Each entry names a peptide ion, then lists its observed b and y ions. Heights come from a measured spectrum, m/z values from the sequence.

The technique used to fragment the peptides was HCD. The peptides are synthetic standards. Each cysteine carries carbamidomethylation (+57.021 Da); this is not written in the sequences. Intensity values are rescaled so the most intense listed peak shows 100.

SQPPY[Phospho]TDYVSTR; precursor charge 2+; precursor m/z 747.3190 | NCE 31
[175.119:1] = y1
[216.098:5] = b2
[363.199:1] = y3
[591.247:14] = y9 2+
[625.330:3] = y5
[639.774:100] = y10 2+
[841.405:1] = y7
[1084.435:1] = y8
[1181.487:5] = y9
[1278.540:7] = y10

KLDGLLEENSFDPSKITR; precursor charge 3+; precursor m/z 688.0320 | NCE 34
[175.119:20] = y1
[242.186:5] = b2
[276.167:8] = y2
[302.692:2] = y5 2+
[351.219:36] = y6 2+
[357.213:6] = b3
[389.251:13] = y3
[408.732:5] = y7 2+
[414.235:2] = b4
[517.346:9] = y4
[525.783:4] = y9 2+
[527.319:11] = b5
[550.285:2] = b10 2+
[582.804:3] = y10 2+
[604.378:17] = y5
[640.403:13] = b6
[647.325:3] = y11 2+
[701.430:100] = y6
[711.847:3] = y12 2+
[768.389:4] = y13 2+
[769.445:10] = b7
[816.457:20] = y7
[853.441:3] = y15 2+
[898.488:9] = b8
[910.955:3] = y16 2+
[963.526:9] = y8
[967.497:2] = y17 2+
[1012.531:4] = b9
[1050.558:7] = y9
[1099.563:3] = b10
[1164.601:5] = y10
[1293.643:3] = y11
[1361.658:1] = b12

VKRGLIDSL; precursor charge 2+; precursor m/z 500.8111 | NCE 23
[132.102:15] = y1
[219.134:48] = y2
[334.161:14] = y3
[334.234:7] = b6 2+
[384.272:4] = b3
[391.748:100] = b7 2+
[435.264:80] = b8 2+
[554.377:8] = b5
[667.461:40] = b6
[773.452:13] = y7
[782.488:57] = b7
[869.520:15] = b8

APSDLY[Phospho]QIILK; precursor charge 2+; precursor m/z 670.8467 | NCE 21
[147.113:13] = y1
[169.097:17] = b2
[256.129:13] = b3
[260.197:25] = y2
[371.156:11] = b4
[373.281:9] = y3
[484.240:14] = b5
[485.772:2] = y7 2+
[486.365:3] = y4
[543.286:3] = y8 2+
[586.802:37] = y9 2+
[614.424:5] = y5
[635.328:100] = y10 2+
[727.270:5] = b6
[855.328:4] = b7
[857.453:23] = y6
[968.412:8] = b8
[970.537:15] = y7
[1081.497:20] = b9
[1085.564:16] = y8
[1172.596:29] = y9
[1194.581:13] = b10

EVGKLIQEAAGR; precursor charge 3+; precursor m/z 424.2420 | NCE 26
[175.119:9] = y1
[187.611:5] = y4 2+
[229.118:3] = b2
[232.140:26] = y2
[303.178:66] = y3
[316.162:5] = y6 2+
[374.215:81] = y4
[493.293:4] = y9 2+
[503.257:100] = y5
[521.804:54] = y10 2+
[571.338:4] = y11 2+
[631.316:37] = y6
[744.400:16] = y7
[857.484:15] = y8

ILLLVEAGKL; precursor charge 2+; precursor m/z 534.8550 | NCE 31
[132.102:11] = y1
[227.175:100] = b2
[260.197:6] = y2
[317.218:10] = y3
[340.259:35] = b3
[388.255:15] = y4
[421.771:3] = y8 2+
[453.344:5] = b4
[478.313:2] = y9 2+
[517.298:24] = y5
[552.412:2] = b5
[616.366:47] = y6
[729.451:45] = y7
[842.535:86] = y8
[955.619:17] = y9

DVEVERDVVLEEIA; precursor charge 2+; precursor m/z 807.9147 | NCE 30
[203.139:25] = y2
[215.103:12] = b2
[332.182:5] = y3
[344.145:10] = b3
[422.196:2] = b7 2+
[443.214:4] = b4
[461.224:3] = y4
[471.730:10] = b8 2+
[521.264:21] = b9 2+
[572.256:1] = b5
[574.308:1] = y5
[577.806:14] = b10 2+
[642.328:8] = b11 2+
[706.849:2] = b12 2+
[728.357:5] = b6
[763.391:1] = b13 2+
[843.384:7] = b7
[942.453:39] = b8
[1041.521:100] = b9
[1154.605:46] = b10
[1172.616:3] = y10
[1271.684:1] = y11
[1283.648:37] = b11
[1412.690:72] = b12

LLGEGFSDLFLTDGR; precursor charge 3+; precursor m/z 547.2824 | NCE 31
[175.119:21] = y1
[227.175:59] = b2
[232.140:100] = y2
[284.197:21] = b3
[347.167:14] = y3
[413.239:7] = b4
[448.215:38] = y4
[561.299:70] = y5
[617.329:15] = b6
[819.388:51] = b8
[932.472:10] = b9
[936.479:10] = y8
[1023.511:16] = y9

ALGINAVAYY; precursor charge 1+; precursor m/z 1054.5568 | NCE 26
[185.128:2] = b2
[242.150:14] = b3
[345.145:8] = y2
[355.234:18] = b4
[416.182:6] = y3
[469.277:38] = b5
[515.250:4] = y4
[540.314:88] = b6
[586.287:3] = y5
[639.382:100] = b7
[700.330:8] = y6
[710.420:66] = b8
[813.414:2] = y7
[870.436:2] = y8
[873.483:36] = b9

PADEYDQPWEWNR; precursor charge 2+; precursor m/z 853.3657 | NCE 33
[169.097:18] = b2
[175.119:9] = y1
[284.124:45] = b3
[289.162:9] = y2
[413.167:37] = b4
[475.241:26] = y3
[576.230:12] = b5
[604.284:15] = y4
[691.257:19] = b6
[790.363:10] = y5
[819.316:6] = b7
[887.416:100] = y6
[1015.474:39] = y7
[1130.501:31] = y8
[1293.565:20] = y9
[1422.607:8] = y10
[1537.634:13] = y11
[1608.671:7] = y12